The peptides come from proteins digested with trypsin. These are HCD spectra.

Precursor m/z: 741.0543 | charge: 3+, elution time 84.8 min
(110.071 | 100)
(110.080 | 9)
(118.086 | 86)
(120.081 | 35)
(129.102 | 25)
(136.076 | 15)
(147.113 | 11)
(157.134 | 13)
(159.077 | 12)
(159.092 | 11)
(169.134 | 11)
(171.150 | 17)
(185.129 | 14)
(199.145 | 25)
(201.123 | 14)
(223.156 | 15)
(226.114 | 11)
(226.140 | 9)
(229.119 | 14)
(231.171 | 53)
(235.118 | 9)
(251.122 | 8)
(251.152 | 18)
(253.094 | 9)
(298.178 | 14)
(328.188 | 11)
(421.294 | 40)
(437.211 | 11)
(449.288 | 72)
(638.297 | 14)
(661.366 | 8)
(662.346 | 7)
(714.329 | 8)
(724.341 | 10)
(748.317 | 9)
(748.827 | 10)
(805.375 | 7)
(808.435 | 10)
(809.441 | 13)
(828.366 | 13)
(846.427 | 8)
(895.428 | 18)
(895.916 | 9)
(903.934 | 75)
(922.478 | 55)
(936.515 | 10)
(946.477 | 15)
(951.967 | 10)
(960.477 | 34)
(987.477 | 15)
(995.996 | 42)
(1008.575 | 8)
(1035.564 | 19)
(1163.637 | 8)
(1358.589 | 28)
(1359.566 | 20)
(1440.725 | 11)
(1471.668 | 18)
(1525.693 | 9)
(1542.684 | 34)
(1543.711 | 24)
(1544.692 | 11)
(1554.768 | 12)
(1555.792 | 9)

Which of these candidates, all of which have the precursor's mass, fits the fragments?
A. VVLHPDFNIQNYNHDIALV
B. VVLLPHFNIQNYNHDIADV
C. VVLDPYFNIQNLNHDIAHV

Option A, VVLHPDFNIQNYNHDIALV. Compare the matched b and y ions: 15 for A, 2 for B and 2 for C.

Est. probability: 99%
Matched peaks: imm. H = 110.071 | y1 = 118.086 | b15^2 = 903.934 | b4 = 449.288 | b8 = 922.478 | y2 = 231.171 | b17^2 = 995.996 | a4 = 421.294 | imm. F = 120.081 | b16^2 = 960.477 | b2 = 199.145 | b9 = 1035.564 | b15-NH3^2 = 895.428 | int LH = 251.152 | a2 = 171.150 | imm. Y = 136.076 | int LH-CO = 223.156 | b17-NH3^2 = 987.477 | int IA = 185.129 | int DI = 229.119 | int DI-CO = 201.123 | int IA-CO = 157.134 | b13 = 1554.768 | b12 = 1440.725 | b7 = 808.435 | b16-NH3^2 = 951.967 | int HP = 235.118 | int HD = 253.094 | b14^2 = 846.427 | b10 = 1163.637 | b6 = 661.366